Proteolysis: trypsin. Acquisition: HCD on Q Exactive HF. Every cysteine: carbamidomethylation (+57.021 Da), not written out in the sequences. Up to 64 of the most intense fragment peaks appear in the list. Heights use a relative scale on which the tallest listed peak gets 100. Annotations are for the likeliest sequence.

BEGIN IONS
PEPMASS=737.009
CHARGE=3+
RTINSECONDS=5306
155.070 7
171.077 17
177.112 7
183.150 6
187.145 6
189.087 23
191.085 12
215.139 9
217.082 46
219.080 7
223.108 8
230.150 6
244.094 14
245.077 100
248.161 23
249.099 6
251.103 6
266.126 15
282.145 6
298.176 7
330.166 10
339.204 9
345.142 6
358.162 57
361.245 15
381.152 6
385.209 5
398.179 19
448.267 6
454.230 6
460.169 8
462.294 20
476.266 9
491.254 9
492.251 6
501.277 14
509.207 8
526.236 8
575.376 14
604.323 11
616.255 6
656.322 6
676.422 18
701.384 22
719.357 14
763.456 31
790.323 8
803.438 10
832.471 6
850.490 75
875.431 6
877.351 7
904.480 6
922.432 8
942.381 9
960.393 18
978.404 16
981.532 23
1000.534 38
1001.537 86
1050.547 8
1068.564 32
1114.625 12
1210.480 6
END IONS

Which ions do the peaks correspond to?
y2 248.161, y3 361.245, y4 462.294, y5 575.376, y6 676.422, y7 763.456, y8 850.490, y9 981.532, y10 1068.564, y16 2+ 875.431, b2 217.082, b3 345.142, b4 460.169, b7 790.323, b8 877.351, b9 978.404, y2-H2O 230.150, y8-H2O 832.471, y10-H2O 1050.547, b9-H2O 960.393, b11-H2O 1210.480, a2 189.087

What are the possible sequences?
#1 TDQDSKDSTYSMSSTLTLTK [0.99]

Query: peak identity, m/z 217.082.
m/z 217.082: b2, the first 2 residues (TD), charge 1+.

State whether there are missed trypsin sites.
The number of missed sites is 1: after K6.

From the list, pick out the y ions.
y2, y3, y4, y5, y6, y7, y8, y9, y10 and y16.